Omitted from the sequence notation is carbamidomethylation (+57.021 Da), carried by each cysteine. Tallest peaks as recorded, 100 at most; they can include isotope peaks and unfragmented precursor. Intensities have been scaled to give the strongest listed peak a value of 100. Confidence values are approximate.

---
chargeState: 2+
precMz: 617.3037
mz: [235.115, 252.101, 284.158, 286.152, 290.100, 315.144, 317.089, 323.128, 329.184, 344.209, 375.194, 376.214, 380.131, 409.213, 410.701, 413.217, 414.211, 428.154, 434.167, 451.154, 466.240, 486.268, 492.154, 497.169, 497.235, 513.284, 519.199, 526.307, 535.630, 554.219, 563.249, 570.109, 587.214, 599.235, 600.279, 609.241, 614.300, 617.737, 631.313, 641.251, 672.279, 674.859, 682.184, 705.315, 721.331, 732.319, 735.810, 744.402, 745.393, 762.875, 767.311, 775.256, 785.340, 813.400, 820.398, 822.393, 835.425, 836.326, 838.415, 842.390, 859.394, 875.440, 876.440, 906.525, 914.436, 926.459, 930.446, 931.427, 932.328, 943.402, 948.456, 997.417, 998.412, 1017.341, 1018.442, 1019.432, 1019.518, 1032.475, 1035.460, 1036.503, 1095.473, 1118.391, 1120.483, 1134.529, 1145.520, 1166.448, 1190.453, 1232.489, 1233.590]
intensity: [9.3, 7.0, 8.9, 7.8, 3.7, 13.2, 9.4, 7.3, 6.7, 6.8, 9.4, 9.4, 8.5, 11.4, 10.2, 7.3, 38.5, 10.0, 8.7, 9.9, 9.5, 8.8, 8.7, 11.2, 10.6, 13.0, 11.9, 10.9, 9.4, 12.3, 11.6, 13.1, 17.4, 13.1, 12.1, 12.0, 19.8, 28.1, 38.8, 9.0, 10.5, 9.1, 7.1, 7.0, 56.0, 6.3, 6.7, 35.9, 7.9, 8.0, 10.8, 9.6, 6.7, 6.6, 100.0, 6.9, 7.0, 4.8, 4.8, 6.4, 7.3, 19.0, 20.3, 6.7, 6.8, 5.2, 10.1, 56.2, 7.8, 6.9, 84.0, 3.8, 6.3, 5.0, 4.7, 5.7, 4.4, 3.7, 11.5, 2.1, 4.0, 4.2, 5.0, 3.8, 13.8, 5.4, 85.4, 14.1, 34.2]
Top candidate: VWQVGCQTQK
ID confidence: secure, 99%
Runners-up: none in contention
Chemical formula: C53H84N16O16S
Precursor mass error: -3.5 ppm
Share of listed intensity explained: 32%
Protein match: Cilia- and flagella-associated protein 52 (Cfap52, Q5F201)
Organism: Mus musculus
Marked peaks: 286.152 = b2, 376.214 = y3, 410.701 = y7(2+), 414.211 = b3, 486.268 = y4-H2O, 513.284 = b4, 721.331 = y6, 820.398 = y7, 930.446 = y8-H2O, 931.427 = y8-NH3, 948.456 = y8, 1134.529 = y9

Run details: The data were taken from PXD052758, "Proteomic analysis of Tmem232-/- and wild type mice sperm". Taxon: Mus musculus. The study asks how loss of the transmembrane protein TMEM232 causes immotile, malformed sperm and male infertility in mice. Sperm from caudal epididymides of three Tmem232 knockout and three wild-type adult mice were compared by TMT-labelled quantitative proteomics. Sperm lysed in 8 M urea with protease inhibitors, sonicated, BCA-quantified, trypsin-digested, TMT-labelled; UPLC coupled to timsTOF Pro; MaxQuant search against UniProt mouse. Proteolysis: trypsin. Tandem mass spectra were obtained on timsTOF Pro. Charge deconvolution was applied to those fragments whose charge was readable.